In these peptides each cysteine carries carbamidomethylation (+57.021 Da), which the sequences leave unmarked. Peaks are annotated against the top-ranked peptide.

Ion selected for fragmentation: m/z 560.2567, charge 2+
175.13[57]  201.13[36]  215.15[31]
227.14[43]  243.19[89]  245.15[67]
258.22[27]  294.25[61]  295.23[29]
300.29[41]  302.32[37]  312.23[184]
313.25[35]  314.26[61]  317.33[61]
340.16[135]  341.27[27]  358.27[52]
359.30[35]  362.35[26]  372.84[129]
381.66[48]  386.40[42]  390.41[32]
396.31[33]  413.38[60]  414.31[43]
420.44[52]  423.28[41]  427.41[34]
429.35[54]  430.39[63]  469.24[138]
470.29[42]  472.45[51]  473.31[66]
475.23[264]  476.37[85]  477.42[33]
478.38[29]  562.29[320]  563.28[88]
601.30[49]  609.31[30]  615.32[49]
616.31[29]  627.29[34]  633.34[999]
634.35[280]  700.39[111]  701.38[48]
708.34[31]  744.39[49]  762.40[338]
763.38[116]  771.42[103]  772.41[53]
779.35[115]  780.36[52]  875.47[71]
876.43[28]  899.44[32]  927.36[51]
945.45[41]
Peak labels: 175.13 [y(1)]; 227.14 [b(2)-H2O]; 245.15 [b(2)]; 294.25 [y(2)-H2O]; 312.23 [y(2)]; 340.16 [b(3)-H2O]; 358.27 [b(3)]; 372.84 [y(6)-H2O^2+]; 469.24 [b(4)-H2O]; 470.29 [b(4)-H2O isotope]; 475.23 [y(3)]; 476.37 [y(3) isotope]; 562.29 [y(4)]; 563.28 [y(4) isotope]; 615.32 [y(5)-H2O]; 627.29 [b(6)-H2O]; 633.34 [y(5)]; 634.35 [y(5) isotope]; 744.39 [y(6)-H2O]; 762.40 [y(6)]; 763.38 [y(6) isotope]; 875.47 [y(7)]; 876.43 [y(7) isotope]; 927.36 [b(8)-H2O]; 945.45 [b(8)]
Likeliest peptide: EDLEASYHR
Estimated probability: 99%
Mods: none | Theoretical neutral mass: 1118.4993 Da | Precursor mass error: -0.4 ppm | Matched intensity: 67% | Bond coverage: 7 of 8 | Organism: Bdellovibrio bacteriovorus | Measured neutral mass: 1118.499 Da

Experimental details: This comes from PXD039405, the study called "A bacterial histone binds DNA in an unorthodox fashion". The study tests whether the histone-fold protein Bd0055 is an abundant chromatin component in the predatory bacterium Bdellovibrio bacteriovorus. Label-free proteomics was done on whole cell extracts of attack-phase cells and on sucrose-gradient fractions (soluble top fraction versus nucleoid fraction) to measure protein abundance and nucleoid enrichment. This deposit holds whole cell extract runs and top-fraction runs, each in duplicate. Experimental condition: organism: Bdellovibrio bacteriovorus; material: cells; extract: sucrose gradient top fraction (soluble cytosolic proteins); method: LTQ Orbitrap Velos, CID, 120 min stepped gradient. Protease: trypsin. The peptide ions were fragmented by CID. Fragment tolerance: 0.5 m/z.